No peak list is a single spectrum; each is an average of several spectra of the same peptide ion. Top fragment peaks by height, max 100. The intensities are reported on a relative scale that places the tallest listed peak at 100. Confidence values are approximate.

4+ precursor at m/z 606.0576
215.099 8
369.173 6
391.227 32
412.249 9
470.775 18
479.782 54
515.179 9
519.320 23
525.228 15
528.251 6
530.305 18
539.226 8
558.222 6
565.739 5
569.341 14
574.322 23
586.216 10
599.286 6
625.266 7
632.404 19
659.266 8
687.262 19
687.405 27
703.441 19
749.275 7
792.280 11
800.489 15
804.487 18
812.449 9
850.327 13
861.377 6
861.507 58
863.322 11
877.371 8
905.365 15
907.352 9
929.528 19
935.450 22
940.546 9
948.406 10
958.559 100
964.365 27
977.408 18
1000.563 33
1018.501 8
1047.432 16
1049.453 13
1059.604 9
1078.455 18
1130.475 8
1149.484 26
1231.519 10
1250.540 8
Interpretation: DVTADDFHYGGLATPGTALKPFK (90%)
Matched intensity: 44%; Backbone bonds with an ion: 9 of 22
Assigned peaks:
215.10: b2
369.17: b4-H2O
391.23: y3
470.78: y9-H2O 2+
479.78: y9 2+
515.18: internal DDFH
519.32: y4
530.31: y10 2+
632.40: y5
703.44: y6
804.49: y7
861.51: y8
940.55: y9-H2O
958.56: y9
1059.60: y10

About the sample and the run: organism=Zea mays. MS2 fragmentation method: CID.